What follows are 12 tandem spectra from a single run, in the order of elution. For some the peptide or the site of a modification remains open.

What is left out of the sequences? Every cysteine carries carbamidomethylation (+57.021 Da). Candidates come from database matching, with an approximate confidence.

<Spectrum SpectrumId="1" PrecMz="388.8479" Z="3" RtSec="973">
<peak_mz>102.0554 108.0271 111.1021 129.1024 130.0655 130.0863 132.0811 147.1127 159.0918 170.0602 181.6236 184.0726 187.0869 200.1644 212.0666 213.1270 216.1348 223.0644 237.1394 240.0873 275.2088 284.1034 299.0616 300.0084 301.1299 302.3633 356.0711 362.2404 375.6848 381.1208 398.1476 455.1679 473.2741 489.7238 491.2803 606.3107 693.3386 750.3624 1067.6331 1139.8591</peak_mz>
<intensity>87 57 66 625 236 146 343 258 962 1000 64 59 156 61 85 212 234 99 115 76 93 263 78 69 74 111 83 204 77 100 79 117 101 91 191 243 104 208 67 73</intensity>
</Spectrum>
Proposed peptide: WNNGSDESKK
Reliability: 0.99
Close rivals: n/a
Formula: C48H73N15O19
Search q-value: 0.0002
From protein: ATP synthase subunit alpha, mitochondrial (ATP1, P07251)
Order not shown by the fragments: none
Assigned peaks: [(102.06, "E immonium"), (129.10, "y1-H2O"), (130.09, "y1-NH3"), (147.11, "y1"), (159.09, "W immonium"), (181.62, "y3^2"), (216.13, "int. SK"), (237.14, "y4-H2O^2"), (275.21, "y2"), (284.10, "b2-NH3"), (301.13, "b2"), (362.24, "y3"), (375.68, "y7^2"), (398.15, "b3-NH3"), (455.17, "b4-NH3"), (473.27, "y4-H2O"), (489.72, "y9^2"), (491.28, "y4"), (606.31, "y5"), (693.34, "y6"), (750.36, "y7")]

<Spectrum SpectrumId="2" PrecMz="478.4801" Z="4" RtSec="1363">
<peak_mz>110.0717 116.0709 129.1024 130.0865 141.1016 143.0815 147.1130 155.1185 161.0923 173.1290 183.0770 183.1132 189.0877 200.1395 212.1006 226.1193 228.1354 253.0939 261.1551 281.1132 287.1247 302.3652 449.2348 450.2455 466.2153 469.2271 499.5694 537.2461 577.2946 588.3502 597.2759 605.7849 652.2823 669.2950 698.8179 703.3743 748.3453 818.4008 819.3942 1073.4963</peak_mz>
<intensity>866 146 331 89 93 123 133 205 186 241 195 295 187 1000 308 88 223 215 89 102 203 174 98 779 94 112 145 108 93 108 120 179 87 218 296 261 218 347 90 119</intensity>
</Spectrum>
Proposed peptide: NLSTVGEHSSGHQQSTNK
Reliability: 0.99
Close rivals: n/a
Formula: C76H123N27O31
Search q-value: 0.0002
From protein: Small ribosomal subunit protein mS45 (MRPS35, P53292)
Order not shown by the fragments: N1-L2, S3-T4, G6-E7, S9-Q13, S15-T16
Assigned peaks: [(110.07, "H immonium"), (129.10, "y1-H2O"), (130.09, "y1-NH3"), (147.11, "y1"), (161.09, "int. ST-CO"), (189.09, "int. ST"), (200.14, "a2"), (228.14, "b2"), (261.16, "y2"), (449.23, "y4"), (466.22, "y13^3"), (537.25, "y10^2"), (577.29, "y5"), (597.28, "y11-NH3^2"), (605.78, "y11^2"), (698.82, "y13^2"), (748.35, "y14^2"), (1073.50, "y10")]

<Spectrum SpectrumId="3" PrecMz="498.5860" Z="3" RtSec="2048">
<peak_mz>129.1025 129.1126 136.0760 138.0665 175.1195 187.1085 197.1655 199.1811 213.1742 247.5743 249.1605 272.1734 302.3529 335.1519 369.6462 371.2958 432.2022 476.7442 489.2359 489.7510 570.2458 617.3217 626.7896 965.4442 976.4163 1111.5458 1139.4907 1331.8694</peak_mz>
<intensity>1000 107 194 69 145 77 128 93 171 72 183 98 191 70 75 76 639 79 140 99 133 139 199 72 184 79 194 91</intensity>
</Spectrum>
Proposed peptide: KIIYDEDGKPCR
Reliability: 0.99
Close rivals: n/a
Formula: C64H104N18O21S
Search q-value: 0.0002
From protein: Mitochondrial FAD-linked sulfhydryl oxidase ERV1 (ERV1, P27882)
Order not shown by the fragments: K1-I2, D5-D7, G8-K9
Assigned peaks: [(129.11, "R immonium"), (136.08, "Y immonium"), (175.12, "y1"), (335.15, "y2"), (432.20, "y3"), (570.25, "y9^2"), (617.32, "y5"), (626.79, "y10^2"), (976.42, "y8"), (1139.49, "y9")]

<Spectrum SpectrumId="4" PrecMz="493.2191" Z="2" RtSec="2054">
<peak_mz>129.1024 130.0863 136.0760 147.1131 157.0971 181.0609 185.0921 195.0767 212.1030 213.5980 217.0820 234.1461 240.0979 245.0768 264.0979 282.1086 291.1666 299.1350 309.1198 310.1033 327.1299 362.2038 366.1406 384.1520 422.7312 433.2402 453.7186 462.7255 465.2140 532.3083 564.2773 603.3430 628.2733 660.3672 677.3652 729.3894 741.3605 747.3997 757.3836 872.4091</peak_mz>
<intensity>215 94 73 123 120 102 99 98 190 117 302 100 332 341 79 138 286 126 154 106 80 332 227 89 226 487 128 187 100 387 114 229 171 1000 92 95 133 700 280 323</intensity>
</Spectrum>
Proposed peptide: DELYM(+15.99)GNK
Reliability: 0.99
Close rivals: n/a
Formula: C41H64N10O16S
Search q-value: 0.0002
From protein: NAD-dependent malic enzyme, mitochondrial (MAE1, P36013)
Order not shown by the fragments: D1-E2, M5-N7
Assigned peaks: [(129.10, "y1-H2O"), (130.09, "y1-NH3"), (136.08, "Y immonium"), (147.11, "y1"), (217.08, "a2"), (245.08, "b2"), (465.21, "y4"), (564.28, "y5-CH4SO"), (628.27, "y5"), (677.37, "y6-CH4SO"), (741.36, "y6")]

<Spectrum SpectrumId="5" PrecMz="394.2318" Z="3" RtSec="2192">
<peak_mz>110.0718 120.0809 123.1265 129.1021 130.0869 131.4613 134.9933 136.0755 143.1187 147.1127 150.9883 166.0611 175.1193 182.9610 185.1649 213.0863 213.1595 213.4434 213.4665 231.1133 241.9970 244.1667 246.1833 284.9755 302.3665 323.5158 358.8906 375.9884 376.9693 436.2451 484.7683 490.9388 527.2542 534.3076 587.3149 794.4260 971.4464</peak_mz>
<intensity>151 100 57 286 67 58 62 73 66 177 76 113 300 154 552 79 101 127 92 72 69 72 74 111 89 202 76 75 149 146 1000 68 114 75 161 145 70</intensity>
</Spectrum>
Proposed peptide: IVPQRPISDR
Reliability: 0.99
Close rivals: n/a
Formula: C51H89N17O15
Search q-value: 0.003
From protein: Acetyl-coenzyme A synthetase 1 (ACS1, Q01574)
Order not shown by the fragments: Q4-R5, P6-D9
Assigned peaks: [(175.12, "y1"), (185.16, "a2"), (213.16, "b2"), (323.52, "y8^3"), (436.25, "y7^2"), (484.77, "y8^2"), (534.31, "y9^2"), (587.31, "y5")]

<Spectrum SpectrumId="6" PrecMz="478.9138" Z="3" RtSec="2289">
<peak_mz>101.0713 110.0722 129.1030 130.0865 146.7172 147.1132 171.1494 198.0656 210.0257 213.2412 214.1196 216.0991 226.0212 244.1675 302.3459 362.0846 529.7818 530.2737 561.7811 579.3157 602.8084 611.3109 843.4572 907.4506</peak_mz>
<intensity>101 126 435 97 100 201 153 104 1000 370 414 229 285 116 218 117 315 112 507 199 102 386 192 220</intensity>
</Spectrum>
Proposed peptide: GGVVSQDQLM(+15.99)KEK
Reliability: 0.90
Close rivals: n/a
Formula: C59H103N17O22S
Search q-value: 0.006
From protein: Cytochrome oxidase assembly protein SHY1 (SHY1, P53266)
Order not shown by the fragments: G1-V3, S5-Q6, D7-E12
Assigned peaks: [(101.07, "Q immonium"), (129.10, "y1-H2O"), (130.09, "y1-NH3"), (147.11, "y1"), (214.12, "b3"), (529.78, "y9-CH4SO^2"), (561.78, "y9^2"), (579.32, "y10-CH4SO^2"), (602.81, "y10-NH3^2"), (611.31, "y10^2"), (843.46, "y7-CH4SO"), (907.45, "y7")]

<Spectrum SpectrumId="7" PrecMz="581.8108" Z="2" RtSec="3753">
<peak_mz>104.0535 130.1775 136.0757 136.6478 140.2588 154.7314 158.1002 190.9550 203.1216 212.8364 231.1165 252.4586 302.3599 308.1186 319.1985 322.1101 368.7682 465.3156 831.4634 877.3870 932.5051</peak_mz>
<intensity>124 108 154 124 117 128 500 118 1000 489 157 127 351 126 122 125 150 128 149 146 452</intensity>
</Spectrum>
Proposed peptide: MVTGDNILTAK
Reliability: 0.90
Close rivals: n/a
Formula: C49H87N13O17S
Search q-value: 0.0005
From protein: Calcium-transporting ATPase 2 (PMC1, P38929)
Order not shown by the fragments: M1-V2, G4-L8, T9-K11
Assigned peaks: [(104.05, "M immonium"), (203.12, "a2"), (231.12, "b2"), (319.20, "y3"), (831.46, "y8"), (932.51, "y9")]

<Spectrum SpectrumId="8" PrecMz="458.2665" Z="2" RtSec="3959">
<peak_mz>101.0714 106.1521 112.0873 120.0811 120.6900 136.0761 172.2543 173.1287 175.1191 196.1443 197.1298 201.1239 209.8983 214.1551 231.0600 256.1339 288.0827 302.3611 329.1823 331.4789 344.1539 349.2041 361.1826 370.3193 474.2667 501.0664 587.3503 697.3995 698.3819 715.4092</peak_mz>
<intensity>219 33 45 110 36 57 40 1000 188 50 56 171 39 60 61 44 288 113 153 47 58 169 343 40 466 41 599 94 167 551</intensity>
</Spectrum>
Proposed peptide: SLQLLGER
Reliability: 0.99
Close rivals: n/a
Formula: C39H70N12O13
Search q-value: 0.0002
From protein: Serine--tRNA ligase, mitochondrial (DIA4, P38705)
Order not shown by the fragments: S1-L2, G6-E7
Assigned peaks: [(101.07, "Q immonium"), (112.09, "R-NH3 immonium"), (173.13, "a2"), (175.12, "y1"), (201.12, "b2"), (329.18, "b3"), (344.15, "y3-NH3"), (349.20, "y6-H2O^2"), (361.18, "y3"), (474.27, "y4"), (587.35, "y5"), (697.40, "y6-H2O"), (698.38, "y6-NH3"), (715.41, "y6")]

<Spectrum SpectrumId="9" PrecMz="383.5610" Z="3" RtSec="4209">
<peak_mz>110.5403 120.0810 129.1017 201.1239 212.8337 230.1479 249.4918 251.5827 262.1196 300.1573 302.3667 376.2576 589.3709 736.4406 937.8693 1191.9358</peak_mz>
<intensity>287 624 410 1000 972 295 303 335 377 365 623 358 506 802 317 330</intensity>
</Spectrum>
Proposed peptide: LADIFNVTKK
Reliability: 0.90
Close rivals: n/a
Formula: C53H89N13O15
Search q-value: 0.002
From protein: Phosphatidate cytidylyltransferase (CDS1, P38221)
Order not shown by the fragments: L1-D3, N6-V7, T8-K10
Assigned peaks: [(120.08, "F immonium"), (129.10, "y1-H2O"), (300.16, "b3"), (376.26, "y3"), (589.37, "y5"), (736.44, "y6")]

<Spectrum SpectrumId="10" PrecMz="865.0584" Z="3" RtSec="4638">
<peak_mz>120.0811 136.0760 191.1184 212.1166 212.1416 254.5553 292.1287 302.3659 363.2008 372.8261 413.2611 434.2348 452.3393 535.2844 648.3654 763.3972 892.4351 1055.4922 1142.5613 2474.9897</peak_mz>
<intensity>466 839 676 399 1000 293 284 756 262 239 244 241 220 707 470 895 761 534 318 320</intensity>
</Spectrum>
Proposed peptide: AFYQSTHWSTQNSYEDITATSR
Reliability: 0.90
Close rivals: n/a
Formula: C113H161N31O40
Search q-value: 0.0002
From protein: Mitochondrial distribution and morphology protein 10 (MDM10, P18409)
Order not shown by the fragments: A1-S13, T20-R22
Assigned peaks: [(120.08, "F immonium"), (136.08, "Y immonium"), (191.12, "a2"), (292.13, "int. YQ"), (363.20, "y3"), (434.23, "y4"), (535.28, "y5"), (648.37, "y6"), (763.40, "y7"), (892.44, "y8"), (1055.49, "y9")]

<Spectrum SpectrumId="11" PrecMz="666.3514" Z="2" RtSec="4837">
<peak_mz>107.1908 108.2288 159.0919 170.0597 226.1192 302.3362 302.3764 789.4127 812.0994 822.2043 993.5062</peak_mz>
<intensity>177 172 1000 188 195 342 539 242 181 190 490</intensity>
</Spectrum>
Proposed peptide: LPQGFDTIVGER
Reliability: 0.60
Close rivals: another sequence or form (prob. 0.40)
Assigned peaks: [(789.41, "y7"), (993.51, "y9")]

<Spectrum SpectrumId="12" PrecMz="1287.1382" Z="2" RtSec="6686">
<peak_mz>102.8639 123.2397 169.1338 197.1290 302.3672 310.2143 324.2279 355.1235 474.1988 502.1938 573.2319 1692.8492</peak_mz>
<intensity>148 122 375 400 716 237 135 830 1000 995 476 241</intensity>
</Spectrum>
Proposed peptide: (-17.03)-QENFAPVLPIIEYEDLDETINK
Reliability: 0.60
Close rivals: another sequence or form (prob. 0.40)
Assigned peaks: [(169.13, "int. PV-CO"), (197.13, "int. PV"), (310.21, "int. PVL"), (324.23, "int. LPI"), (355.12, "b3"), (474.20, "a4"), (502.19, "b4"), (573.23, "b5")]

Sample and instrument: The sample material stems from Saccharomyces cerevisiae. Sample details: material: isolated mitochondria; extract: digitonin-solubilised protein complexes, blue native gel slice; fraction: gel slice 113. Peptides were generated by digestion with trypsin. The mass spectrometer used for acquisition was Orbitrap Exploris 480.